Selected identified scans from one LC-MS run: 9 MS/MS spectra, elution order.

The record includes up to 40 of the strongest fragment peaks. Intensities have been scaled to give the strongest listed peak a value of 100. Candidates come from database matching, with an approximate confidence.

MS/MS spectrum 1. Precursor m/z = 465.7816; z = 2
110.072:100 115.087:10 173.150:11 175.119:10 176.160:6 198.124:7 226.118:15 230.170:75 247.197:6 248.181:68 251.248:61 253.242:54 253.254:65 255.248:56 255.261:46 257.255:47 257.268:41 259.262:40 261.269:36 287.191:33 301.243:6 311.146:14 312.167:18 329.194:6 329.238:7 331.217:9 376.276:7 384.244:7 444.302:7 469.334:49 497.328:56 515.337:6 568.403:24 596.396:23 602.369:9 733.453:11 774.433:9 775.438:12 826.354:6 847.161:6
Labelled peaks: 175.119 [y(1) +R]; 329.194 [y(3) +PG]; 331.217 [b(1) +(+229.16)-T]; 444.302 [b(2) +I]; 515.337 [b(3) +A]; 602.369 [b(4) +S]; 312.167 [y(3)-17]; 497.328 [b(3)-18]; 230.170 [intact tag]
Match: (+229.16)-TIASPGR
Conf.: 0.90

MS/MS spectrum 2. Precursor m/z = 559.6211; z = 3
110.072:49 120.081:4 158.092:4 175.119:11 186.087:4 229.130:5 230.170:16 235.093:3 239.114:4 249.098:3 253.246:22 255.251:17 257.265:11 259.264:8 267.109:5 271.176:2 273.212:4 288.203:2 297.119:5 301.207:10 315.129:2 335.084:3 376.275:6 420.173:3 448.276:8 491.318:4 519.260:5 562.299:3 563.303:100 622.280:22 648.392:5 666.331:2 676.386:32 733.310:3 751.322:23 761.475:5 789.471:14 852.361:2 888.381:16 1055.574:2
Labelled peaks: 175.119 [y(1) +R]; 288.203 [y(2) +L]; 622.280 [y(5) +GQC[+45.9877]]; 751.322 [y(6) +E]; 888.381 [y(7) +H]; 301.207 [b(1) +[+229.1629]-A]; 448.276 [b(2) +F]; 563.303 [b(3) +D]; 676.386 [b(4) +L]; 789.471 [b(5) +L]; 1055.574 [b(7) +HE]; 158.092 [y(1)-17]; 271.176 [y(2)-17]; 420.173 [y(3)-17]; 733.310 [y(6)-18]; 273.212 [a(1)]; 648.392 [a(4)]; 761.475 [a(5)]; 186.087 [GQ internal]; 239.114 [HE-28 internal]; 249.098 [HE-18 internal]; 267.109 [HE internal]; 297.119 [EGQ-18 internal]; 315.129 [EGQ internal]; 335.084 [GQC[+45.9877] internal]; 110.072 [Imm-H]; 120.081 [Imm-F]; 230.170 [intact tag]
Match: [+229.1629]-AFDLLHEGQC[+45.9877]LR
Conf.: 0.90

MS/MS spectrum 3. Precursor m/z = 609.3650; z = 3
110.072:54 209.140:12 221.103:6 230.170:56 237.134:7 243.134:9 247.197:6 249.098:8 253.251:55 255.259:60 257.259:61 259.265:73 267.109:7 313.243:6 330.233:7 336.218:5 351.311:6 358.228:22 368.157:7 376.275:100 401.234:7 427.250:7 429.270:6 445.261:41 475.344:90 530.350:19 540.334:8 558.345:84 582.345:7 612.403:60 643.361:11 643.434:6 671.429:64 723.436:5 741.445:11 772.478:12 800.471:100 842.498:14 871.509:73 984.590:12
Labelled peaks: 376.275 [y(1) +K(+229.16)]; 475.344 [y(2) +V]; 612.403 [y(3) +H]; 741.445 [y(4) +E]; 842.498 [y(5) +T]; 358.228 [b(1) +(+229.16)-Q]; 445.261 [b(2) +S]; 558.345 [b(3) +L]; 671.429 [b(4) +L]; 800.471 [b(5) +E]; 871.509 [b(6) +A]; 984.590 [b(7) +L]; 723.436 [y(4)-18]; 427.250 [b(2)-18]; 540.334 [b(3)-18]; 330.233 [a(1)]; 530.350 [a(3)]; 643.434 [a(4)]; 772.478 [a(5)]; 209.140 [HV-28 internal]; 237.134 [HV internal]; 243.134 [LE internal]; 249.098 [EH-18 internal]; 267.109 [EH internal]; 368.157 [TEH internal]; 110.072 [Imm-H]; 230.170 [intact tag]
Match: (+229.16)-QSLLEALTEHVK(+229.16)
Conf.: 0.99

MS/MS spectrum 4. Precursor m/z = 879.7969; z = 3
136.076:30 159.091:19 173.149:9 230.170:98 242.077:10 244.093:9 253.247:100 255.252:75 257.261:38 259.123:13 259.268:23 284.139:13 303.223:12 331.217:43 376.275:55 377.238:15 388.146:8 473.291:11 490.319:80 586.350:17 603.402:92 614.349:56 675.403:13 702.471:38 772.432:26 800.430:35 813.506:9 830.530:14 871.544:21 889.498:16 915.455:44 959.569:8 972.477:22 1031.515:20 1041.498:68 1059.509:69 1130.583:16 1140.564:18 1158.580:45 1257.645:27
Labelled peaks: 376.275 [y(1) +K(+229.16)]; 490.319 [y(2) +N]; 603.402 [y(3) +L]; 702.471 [y(4) +V]; 830.530 [y(5) +Q]; 959.569 [y(6) +E]; 331.217 [b(1) +(+229.16)-T]; 614.349 [b(3) +PW]; 800.430 [b(4) +W]; 915.455 [b(5) +D]; 972.477 [b(6) +G]; 1059.509 [b(7) +S]; 1158.580 [b(8) +V]; 1257.645 [b(9) +V]; 473.291 [y(2)-17]; 813.506 [y(5)-17]; 1041.498 [b(7)-18]; 1140.564 [b(8)-18]; 303.223 [a(1)]; 586.350 [a(3)]; 772.432 [a(4)]; 1031.515 [a(7)]; 1130.583 [a(8)]; 244.093 [NE internal]; 284.139 [PW internal]; 388.146 [GSNE internal]; 136.076 [Imm-Y]; 159.091 [Imm-W]; 230.170 [intact tag]
Match: (+229.16)-TPWWDGSVVYGSNEQVLNK(+229.16)
Conf.: 0.99

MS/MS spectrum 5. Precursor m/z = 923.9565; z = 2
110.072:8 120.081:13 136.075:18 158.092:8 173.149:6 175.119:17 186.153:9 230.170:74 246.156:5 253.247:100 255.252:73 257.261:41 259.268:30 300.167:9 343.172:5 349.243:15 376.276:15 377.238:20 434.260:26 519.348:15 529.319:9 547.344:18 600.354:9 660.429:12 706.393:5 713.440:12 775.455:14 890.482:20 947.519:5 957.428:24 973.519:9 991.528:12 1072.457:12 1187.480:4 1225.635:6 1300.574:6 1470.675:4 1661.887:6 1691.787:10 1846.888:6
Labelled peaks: 175.119 [y(1) +R]; 246.156 [y(2) +A]; 957.428 [y(8)]; 1072.457 [y(9) +D]; 1187.480 [y(10) +D]; 1300.574 [y(11) +L]; 1470.675 [y(13) +GI]; 377.238 [b(1) +[+229.1629]-F]; 434.260 [b(2) +G]; 547.344 [b(3) +I]; 660.429 [b(4) +L]; 775.455 [b(5) +D]; 890.482 [b(6) +D]; 991.528 [b(7) +T]; 1225.635 [b(9) +YA]; 158.092 [y(1)-17]; 343.172 [y(3)-17]; 973.519 [b(7)-18]; 349.243 [a(1)]; 519.348 [a(3)]; 120.081 [Imm-F]; 136.075 [Imm-Y]; 230.170 [intact tag]
Match: [+229.1629]-FGILDDTYALC[+45.9877]NAR
Conf.: 0.90

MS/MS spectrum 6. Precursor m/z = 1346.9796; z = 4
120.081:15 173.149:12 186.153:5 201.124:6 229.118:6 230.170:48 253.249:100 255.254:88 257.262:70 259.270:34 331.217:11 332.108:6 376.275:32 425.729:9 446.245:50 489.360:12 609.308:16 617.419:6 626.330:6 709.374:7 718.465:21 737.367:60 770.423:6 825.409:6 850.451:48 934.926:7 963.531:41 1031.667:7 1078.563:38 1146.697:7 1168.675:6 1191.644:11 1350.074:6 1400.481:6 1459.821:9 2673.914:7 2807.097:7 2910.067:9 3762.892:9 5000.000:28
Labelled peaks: 376.275 [y(1) +K(+229.16)]; 489.360 [y(2) +I]; 617.419 [y(3) +Q]; 718.465 [y(4) +T]; 1031.667 [y(7) +SLL]; 1146.697 [y(8) +D]; 1459.821 [y(11) +PTD]; 331.217 [b(1) +(+229.16)-T]; 446.245 [b(2) +D]; 609.308 [b(3) +Y]; 737.367 [b(4) +Q]; 850.451 [b(5) +L]; 963.531 [b(6) +I]; 1078.563 [b(7) +D]; 1191.644 [b(8) +I]; 709.374 [a(4)]; 201.124 [IS internal]; 229.118 [ID internal]; 332.108 [SED internal]; 120.081 [Imm-F]; 230.170 [intact tag]
Match: (+229.16)-TDYQLIDISEDGFVSLLTENGNTK(+229.16)DDLK(+229.16)LPTDDSLLTQIK(+229.16)
Conf.: 0.90

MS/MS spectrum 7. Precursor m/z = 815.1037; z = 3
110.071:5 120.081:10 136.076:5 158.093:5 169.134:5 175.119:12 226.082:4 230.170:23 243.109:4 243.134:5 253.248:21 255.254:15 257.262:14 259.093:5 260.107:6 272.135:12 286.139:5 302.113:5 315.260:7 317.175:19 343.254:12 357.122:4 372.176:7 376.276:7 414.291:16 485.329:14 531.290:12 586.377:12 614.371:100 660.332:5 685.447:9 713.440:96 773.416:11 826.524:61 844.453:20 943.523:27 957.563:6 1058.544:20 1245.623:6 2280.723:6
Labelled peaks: 175.119 [y(1) +R]; 531.290 [y(4) +ELN]; 660.332 [y(5) +E]; 773.416 [y(6) +L]; 844.453 [y(7) +A]; 943.523 [y(8) +V]; 1058.544 [y(9) +D]; 343.254 [b(1) +(+229.16)-L]; 414.291 [b(2) +A]; 485.329 [b(3) +A]; 614.371 [b(4) +E]; 713.440 [b(5) +V]; 826.524 [b(6) +L]; 957.563 [b(7) +M]; 158.093 [y(1)-17]; 272.135 [y(2)-17]; 315.260 [a(1)]; 586.377 [a(4)]; 685.447 [a(5)]; 243.109 [QN internal]; 243.134 [LE internal]; 259.093 [EE internal]; 260.107 [MQ internal]; 286.139 [DVA internal]; 302.113 [WD internal]; 372.176 [LEE internal]; 230.170 [intact tag]
Match: (+229.16)-LAAEVLMQNWDVALEELNR
Conf.: 0.99

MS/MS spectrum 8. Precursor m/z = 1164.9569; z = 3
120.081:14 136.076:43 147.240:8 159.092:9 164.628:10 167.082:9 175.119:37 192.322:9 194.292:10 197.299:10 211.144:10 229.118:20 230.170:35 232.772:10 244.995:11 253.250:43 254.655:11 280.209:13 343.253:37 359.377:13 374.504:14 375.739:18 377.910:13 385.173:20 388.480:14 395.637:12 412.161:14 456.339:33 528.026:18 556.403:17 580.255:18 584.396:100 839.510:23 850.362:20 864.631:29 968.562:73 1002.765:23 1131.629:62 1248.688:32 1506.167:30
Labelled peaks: 175.119 [y(1) +R]; 1248.688 [y(10)]; 343.253 [b(1) +(+229.16)-I]; 456.339 [b(2) +L]; 584.396 [b(3) +Q]; 839.510 [b(6) +PSA]; 968.562 [b(7) +E]; 1131.629 [b(8) +Y]; 556.403 [a(3)]; 229.118 [VE internal]; 385.173 [PSAE internal]; 120.081 [Imm-F]; 136.076 [Imm-Y]; 159.092 [Imm-W]; 230.170 [intact tag]
Match: (+229.16)-ILQPSAEYLGSSLGVENWAVEIFTEEIIR
Conf.: 0.90

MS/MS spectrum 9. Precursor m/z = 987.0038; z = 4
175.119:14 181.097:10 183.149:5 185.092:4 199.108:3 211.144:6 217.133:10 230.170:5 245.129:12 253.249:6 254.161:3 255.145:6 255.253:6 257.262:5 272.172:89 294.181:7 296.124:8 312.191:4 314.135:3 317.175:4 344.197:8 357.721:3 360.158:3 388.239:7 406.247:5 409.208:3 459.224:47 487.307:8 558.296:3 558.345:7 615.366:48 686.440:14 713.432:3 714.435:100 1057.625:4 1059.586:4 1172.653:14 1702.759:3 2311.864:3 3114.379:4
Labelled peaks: 175.119 [y(1) +R]; 272.172 [y(2) +P]; 1702.759 [y(14)]; 388.239 [b(2) +(+229.16)-SA]; 487.307 [b(3) +V]; 558.345 [b(4) +A]; 615.366 [b(5) +G]; 714.435 [b(6) +V]; 1057.625 [b(9) +PFV]; 1172.653 [b(10) +D]; 254.161 [y(2)-18]; 255.145 [y(2)-17]; 686.440 [a(6)]; 181.097 [PT-18 internal]; 183.149 [IP-28 internal]; 199.108 [PT internal]; 211.144 [IP internal]; 217.133 [PF-28 internal]; 245.129 [PF internal]; 294.181 [PTI-18 internal]; 296.124 [DPT-18 internal]; 312.191 [PTI internal]; 314.135 [DPT internal]; 344.197 [VPF internal]; 360.158 [MLD internal]; 459.224 [PFVD internal]; 558.296 [PFVDV internal]; 230.170 [intact tag]
Match: (+229.16)-SAVAGVPFVDVVTTMLDPTIPLTTSEWEEWGDPR
Conf.: 0.90

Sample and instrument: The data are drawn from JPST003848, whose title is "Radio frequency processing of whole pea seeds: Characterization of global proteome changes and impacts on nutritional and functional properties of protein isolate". Material from Lathyrus oleraceus subsp. oleraceus was analysed. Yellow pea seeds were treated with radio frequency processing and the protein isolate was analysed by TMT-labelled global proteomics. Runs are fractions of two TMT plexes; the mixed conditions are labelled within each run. The sample: material: seed protein isolate. The proteins underwent trypsin digestion. The spectra were recorded on Q Exactive.